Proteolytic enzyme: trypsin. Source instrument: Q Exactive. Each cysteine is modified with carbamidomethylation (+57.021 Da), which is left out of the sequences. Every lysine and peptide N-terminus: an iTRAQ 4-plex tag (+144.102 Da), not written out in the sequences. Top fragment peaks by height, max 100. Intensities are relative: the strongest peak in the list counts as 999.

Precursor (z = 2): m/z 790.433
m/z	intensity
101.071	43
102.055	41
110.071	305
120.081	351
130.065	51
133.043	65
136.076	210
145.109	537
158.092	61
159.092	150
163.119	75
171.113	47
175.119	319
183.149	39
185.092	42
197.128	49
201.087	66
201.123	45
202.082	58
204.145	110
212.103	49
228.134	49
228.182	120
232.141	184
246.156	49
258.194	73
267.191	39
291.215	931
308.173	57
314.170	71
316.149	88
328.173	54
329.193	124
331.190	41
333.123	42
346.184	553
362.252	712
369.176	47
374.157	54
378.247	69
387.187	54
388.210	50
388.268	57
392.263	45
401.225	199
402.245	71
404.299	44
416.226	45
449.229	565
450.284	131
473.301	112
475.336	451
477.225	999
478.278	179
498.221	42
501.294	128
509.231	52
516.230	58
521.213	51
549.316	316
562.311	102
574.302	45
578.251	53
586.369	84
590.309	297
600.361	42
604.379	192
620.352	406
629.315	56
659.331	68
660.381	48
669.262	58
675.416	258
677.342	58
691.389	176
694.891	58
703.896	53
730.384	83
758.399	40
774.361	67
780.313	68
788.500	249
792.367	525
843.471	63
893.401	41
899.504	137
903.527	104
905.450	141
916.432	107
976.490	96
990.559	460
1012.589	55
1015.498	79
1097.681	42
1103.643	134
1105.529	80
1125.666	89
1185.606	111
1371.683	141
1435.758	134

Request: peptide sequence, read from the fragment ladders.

Precursor (2+) at m/z 790.433: neutral mass 1578.851 Da.

y ladder, read from the C-terminal end, beginning with water plus a proton (19.018):
y1 291.215: +272.197 = K(+144.10)
y2 362.252: +71.037 = A
y3 475.336: +113.084 = L/I
y4 604.379: +129.043 = E
y5 675.416: +71.037 = A
y6 788.500: +113.084 = L/I
y7 903.527: +115.027 = D
y8 990.559: +87.032 = S
y9 1103.643: +113.084 = L/I
Last y -> MH+ (whole peptide): 476.22 = a gap, left open

From the N-terminus, the b series, with one proton (1.007) as its origin:
b1 232.141: +231.134 = S with the terminal +144.10
b2 346.184: +114.043 = N
b3 477.225: +131.041 = M
b4 590.309: +113.084 = L/I
b5 677.342: +87.033 = S
b6 792.367: +115.025 = D
b7 905.450: +113.083 = L/I
b8 976.490: +71.040 = A
b9 1105.529: +129.039 = E
What is left from the last b ion to MH+ less water: 456.32 = a gap, left open

The matching peptide is SNMISDLAELAK; 1578.853 Da is its calculated mass. These steps cannot tell L from I.

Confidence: near certain
Peaks accounted for: 291.215 y1 | 362.252 y2 | 475.336 y3 | 604.379 y4 | 675.416 y5 | 788.500 y6 | 903.527 y7 | 990.559 y8 | 1103.643 y9 | 232.141 b1 | 346.184 b2 | 477.225 b3 | 590.309 b4 | 677.342 b5 | 792.367 b6 | 905.450 b7 | 976.490 b8 | 1105.529 b9 | 586.369 y4-H2O | 328.173 b2-H2O | 659.331 b5-H2O | 774.361 b6-H2O | 204.145 a1 | 449.229 a3 | 562.311 a4 | 201.087 int(AE) | 201.123 int(IS) | 314.170 int(LAE) | 316.149 int(ISD) | 387.187 int(SDLA) | 102.055 imm(E) | 145.109 cleaved tag